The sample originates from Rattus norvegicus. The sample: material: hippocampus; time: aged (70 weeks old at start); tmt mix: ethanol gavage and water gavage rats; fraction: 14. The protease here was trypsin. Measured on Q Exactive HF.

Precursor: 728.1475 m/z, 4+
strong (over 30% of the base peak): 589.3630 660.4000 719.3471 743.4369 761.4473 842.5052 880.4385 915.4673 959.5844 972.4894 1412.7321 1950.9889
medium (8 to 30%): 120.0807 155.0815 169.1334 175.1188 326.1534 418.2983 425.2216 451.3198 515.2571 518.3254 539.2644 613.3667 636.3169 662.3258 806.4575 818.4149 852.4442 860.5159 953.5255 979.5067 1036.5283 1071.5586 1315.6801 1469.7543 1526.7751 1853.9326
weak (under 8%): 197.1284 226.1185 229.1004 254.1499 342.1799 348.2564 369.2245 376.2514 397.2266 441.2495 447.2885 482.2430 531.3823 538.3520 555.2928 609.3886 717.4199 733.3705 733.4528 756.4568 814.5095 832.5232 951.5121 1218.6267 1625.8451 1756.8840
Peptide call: (+304.21)-AAAAATVVPPMVGGPPFVGPVGFGPADR
Posterior probability: 99%
Modified residues: a TMTpro tag on the N-terminus
Chemical formula: C128[13C]7H210N32[15N]2O35S
Monoisotopic mass: 2908.5594 Da
Backbone bonds with an ion: 24 of 27
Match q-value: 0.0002
Protein's organism: Rattus norvegicus
Order taken from the database: G24-D27
Peak annotations: F immonium (120.0807) | int(GP) (155.0815) | int(VP-CO) (169.1334) | y1+ (175.1188) | int(VP) (197.1284) | int(GPA) (226.1185) | int(PM) (229.1004) | int(VGP) (254.1499) | int(PPM) (326.1534) | int(PPF) (342.1799) | a1+ (348.2564) | b1+ (376.2514) | int(VPPM) (425.2216) | int(PPFV) (441.2495) | b2+ (447.2885) | int(PPMVG) (482.2430) | y5+ (515.2571) | b3+ (518.3254) | int(PPMVGG) (539.2644) | int(PVGFGP) (555.2928) | b4+ (589.3630) | b5+ (660.4000) | y6+ (662.3258) | y7+ (719.3471) | a6+ (733.4528) | b6-H2O+ (743.4369) | b6+ (761.4473) | y8+ (818.4149) | a7+ (832.5232) | b7-H2O+ (842.5052) | b7+ (860.5159) | y9+ (915.4673) | b8+ (959.5844) | y10+ (972.4894) | y11+ (1071.5586) | y12+ (1218.6267) | y13+ (1315.6801) | y14+ (1412.7321) | y15+ (1469.7543) | y16+ (1526.7751) | y17+ (1625.8451) | y18+ (1756.8840) | y19+ (1853.9326) | y20+ (1950.9889)